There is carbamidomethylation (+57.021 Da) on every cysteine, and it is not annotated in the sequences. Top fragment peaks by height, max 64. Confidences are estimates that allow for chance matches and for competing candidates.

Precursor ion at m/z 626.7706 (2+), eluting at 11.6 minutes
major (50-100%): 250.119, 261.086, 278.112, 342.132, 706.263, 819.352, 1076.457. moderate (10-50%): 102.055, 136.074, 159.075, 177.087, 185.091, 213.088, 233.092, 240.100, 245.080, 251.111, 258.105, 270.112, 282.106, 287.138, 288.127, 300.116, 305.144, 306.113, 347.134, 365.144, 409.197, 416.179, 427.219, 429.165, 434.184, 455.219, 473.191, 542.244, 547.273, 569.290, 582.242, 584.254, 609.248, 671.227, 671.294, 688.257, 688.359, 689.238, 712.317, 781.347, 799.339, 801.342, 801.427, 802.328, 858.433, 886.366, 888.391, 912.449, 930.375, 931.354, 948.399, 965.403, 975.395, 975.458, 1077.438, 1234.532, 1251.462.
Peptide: NYSPDELEQSA
Estimated confidence: secure
Next best: none
Monoisotopic mass: 1251.5255 Da | Intensity explained: 60% | Backbone bonds with an ion: 6 of 10 | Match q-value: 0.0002 | Neutral mass: 1251.527 Da | Termini: one end was not made by the enzyme
Fragment matches:
102.055 → imm E
136.074 → imm Y
159.075 → y2-H2O
177.087 → y2
185.091 → int SP
213.088 → int PD
250.119 → a2
258.105 → int EQ
261.086 → b2-NH3
278.112 → b2
282.106 → int SPD-H2O
287.138 → y3-H2O
300.116 → int SPD
305.144 → y3
347.134 → b3-H2O
365.144 → b3
416.179 → y4-H2O
434.184 → y4
547.273 → y5
584.254 → int PDELE
688.257 → b6-H2O
689.238 → b6-NH3
706.263 → b6
712.317 → int PDELEQ
801.342 → b7-H2O
802.328 → b7-NH3
819.352 → b7
888.391 → y8
930.375 → b8-H2O
931.354 → b8-NH3
948.399 → b8
1076.457 → b9

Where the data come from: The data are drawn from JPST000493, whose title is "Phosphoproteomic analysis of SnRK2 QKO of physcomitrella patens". Sample conditions: organism: Physcomitrella patens. Digestion: trypsin. MS used: TripleTOF 5600.